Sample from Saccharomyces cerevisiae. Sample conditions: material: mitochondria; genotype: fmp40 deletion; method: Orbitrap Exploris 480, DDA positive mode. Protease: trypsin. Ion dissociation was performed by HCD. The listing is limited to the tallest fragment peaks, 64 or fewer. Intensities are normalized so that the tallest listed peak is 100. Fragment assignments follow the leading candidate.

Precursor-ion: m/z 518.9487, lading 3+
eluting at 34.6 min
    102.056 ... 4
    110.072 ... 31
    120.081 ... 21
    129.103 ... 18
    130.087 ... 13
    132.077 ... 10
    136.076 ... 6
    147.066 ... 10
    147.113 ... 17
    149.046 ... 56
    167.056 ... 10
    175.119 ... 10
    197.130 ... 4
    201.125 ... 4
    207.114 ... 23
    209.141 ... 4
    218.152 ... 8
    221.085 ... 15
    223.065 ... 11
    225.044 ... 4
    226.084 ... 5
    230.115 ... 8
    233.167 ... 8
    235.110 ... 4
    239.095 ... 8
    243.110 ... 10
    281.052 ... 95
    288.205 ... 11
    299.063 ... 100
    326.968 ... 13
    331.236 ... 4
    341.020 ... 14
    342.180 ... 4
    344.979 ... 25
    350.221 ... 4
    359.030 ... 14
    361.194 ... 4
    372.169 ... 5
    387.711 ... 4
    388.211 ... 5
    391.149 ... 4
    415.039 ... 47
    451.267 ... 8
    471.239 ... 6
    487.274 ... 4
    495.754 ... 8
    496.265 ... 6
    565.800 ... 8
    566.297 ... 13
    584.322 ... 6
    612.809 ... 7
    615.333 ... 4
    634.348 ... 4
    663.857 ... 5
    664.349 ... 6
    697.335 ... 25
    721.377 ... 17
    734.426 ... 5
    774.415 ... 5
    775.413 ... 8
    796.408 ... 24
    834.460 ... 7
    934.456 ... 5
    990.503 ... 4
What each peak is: 110.07: immonium H; 207.11: a2; 120.08: immonium F; 129.10: y1-H2O; 721.38: b6; 147.11: y1; 130.09: y1-NH3; 218.15: y2; 612.81: b11++; 834.46: b7; 471.24: b4; 584.32: b5; 372.17: b3; 361.19: b6++; 201.13: y2-NH3; 331.24: y3; 391.15: int(SSTD); 350.22: int(HVL); 235.11: b2; 634.35: y6
Potential peptides:
- SFHVLHLSSTDIAK, probability 99%
Modified residues: none; Chemical formula: C70H111N19O21; Monoisotopic mass: 1553.8202 Da; Bonds covered: 10 of 13; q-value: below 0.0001; Taxon: Saccharomyces cerevisiae; Neutral mass: 1553.824 Da; Order not fixed by the main ion series: S1-F2, S9-D11
Likely co-fragmented peptide: NQVMDLYR (2+, m/z 519.76): 175.12: y1; 243.11: b2; 342.18: b3; 451.27: y3; 566.30: y4; 697.34: y5; 796.41: y6